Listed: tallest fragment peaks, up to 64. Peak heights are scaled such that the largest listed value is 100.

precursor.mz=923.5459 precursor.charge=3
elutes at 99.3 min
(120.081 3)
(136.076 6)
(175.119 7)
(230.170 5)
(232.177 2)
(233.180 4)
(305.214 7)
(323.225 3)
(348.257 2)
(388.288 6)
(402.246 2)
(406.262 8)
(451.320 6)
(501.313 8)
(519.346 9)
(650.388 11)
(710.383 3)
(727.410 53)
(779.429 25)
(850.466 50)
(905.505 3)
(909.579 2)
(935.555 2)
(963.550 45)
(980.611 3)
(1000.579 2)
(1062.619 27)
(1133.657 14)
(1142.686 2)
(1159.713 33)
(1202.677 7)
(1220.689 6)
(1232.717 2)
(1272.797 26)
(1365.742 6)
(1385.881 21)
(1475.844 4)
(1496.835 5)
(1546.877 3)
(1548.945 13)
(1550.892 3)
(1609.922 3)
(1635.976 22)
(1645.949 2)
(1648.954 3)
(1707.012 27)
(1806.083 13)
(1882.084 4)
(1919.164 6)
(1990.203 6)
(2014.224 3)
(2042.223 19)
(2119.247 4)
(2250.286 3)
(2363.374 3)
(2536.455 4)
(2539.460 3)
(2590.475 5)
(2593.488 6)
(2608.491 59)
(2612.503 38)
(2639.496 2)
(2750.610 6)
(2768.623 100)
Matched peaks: 175.12 -> y1; 402.25 -> y3; 501.31 -> y4; 727.41 -> y6; 1159.71 -> y7; 1272.80 -> y8; 1385.88 -> y9; 1548.95 -> y10; 1635.98 -> y11; 1707.01 -> y12; 1806.08 -> y13; 1919.16 -> y14; 1990.20 -> y15; 2119.25 -> y16; 2250.29 -> y17; 2363.37 -> y18; 406.26 -> b1; 519.35 -> b2; 650.39 -> b3; 779.43 -> b4; 850.47 -> b5; 963.55 -> b6; 1062.62 -> b7; 1133.66 -> b8; 1220.69 -> b9; 1496.84 -> b11; 1609.92 -> b12; 2042.22 -> b13; 710.38 -> y6-NH3; 1142.69 -> y7-NH3; 1202.68 -> b9-H2O; 1365.74 -> b10-H2O; 935.56 -> a6; 2014.22 -> a13; 2768.62 -> precursor; 136.08 -> Y immonium; 305.21 -> tag ion
Proposed sequence: (tmtpro)-TLMEALVASYLIK(tmtpro)PEVQVR
Assignment confidence: secure
Modifications: a TMTpro tag on the N-terminus and a TMTpro tag on K13
Molecular formula: C114[13C]14H216N26[15N]4O34S
Precursor error: -0.3 ppm
Intensity explained: 77%
Backbone bonds with an ion: 16 of 18
Stretches of unproven order: P14-E15, Q17-V18

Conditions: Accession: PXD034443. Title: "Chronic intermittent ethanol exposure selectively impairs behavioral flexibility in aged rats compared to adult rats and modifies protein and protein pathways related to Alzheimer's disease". The biological source of the sample is Rattus norvegicus. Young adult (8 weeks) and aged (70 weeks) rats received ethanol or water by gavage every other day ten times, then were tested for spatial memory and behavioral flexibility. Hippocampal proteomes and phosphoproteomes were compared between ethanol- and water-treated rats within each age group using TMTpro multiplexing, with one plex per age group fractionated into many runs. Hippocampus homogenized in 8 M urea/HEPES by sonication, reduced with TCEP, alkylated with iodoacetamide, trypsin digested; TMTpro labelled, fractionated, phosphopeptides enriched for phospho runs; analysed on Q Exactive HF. Proteolysis: trypsin. Recorded on Q Exactive HF.